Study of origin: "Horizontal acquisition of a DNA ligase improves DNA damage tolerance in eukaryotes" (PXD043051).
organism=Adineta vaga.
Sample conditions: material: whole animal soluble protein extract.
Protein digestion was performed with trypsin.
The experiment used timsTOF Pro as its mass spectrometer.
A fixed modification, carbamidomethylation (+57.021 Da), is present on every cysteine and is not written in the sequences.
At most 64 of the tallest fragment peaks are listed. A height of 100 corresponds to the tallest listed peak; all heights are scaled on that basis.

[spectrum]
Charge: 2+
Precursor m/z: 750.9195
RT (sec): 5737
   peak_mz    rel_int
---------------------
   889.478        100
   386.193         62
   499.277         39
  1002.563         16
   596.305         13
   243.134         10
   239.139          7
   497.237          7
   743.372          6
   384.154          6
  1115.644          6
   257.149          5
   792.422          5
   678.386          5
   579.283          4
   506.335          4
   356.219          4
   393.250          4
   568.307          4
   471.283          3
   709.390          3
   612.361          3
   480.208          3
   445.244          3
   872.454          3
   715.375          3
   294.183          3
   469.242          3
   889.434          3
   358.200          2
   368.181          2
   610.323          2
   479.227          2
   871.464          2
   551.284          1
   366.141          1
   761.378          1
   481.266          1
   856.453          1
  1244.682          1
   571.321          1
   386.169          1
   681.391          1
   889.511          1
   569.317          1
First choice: (+42.01)-TLELIPNGDLVFK
Estimated probability: 99%
Chemical formula: C70H113N15O21
Intensity explained: 88%
Bond coverage: 9 of 12
Observed mass: 1499.824 Da
Fragment annotation: b2-H2O = 239.139, internal LE = 243.134, b2 = 257.149, y2 = 294.183, internal LEL = 356.219, a3 = 358.200, b3-H2O = 368.181, internal PNGD = 384.154, b3 = 386.193, y3 = 393.250, y8 2+ = 445.244, a4 = 471.283, b4-H2O = 481.266, internal PNGDL = 497.237, b4 = 499.277, y4 = 506.335, internal PNGDLV = 596.305, b5 = 612.361, y6 = 678.386, y7 = 792.422, y8-H2O = 871.464, y8-NH3 = 872.454, y8 = 889.478, y9 = 1002.563, y10 = 1115.644, y11 = 1244.682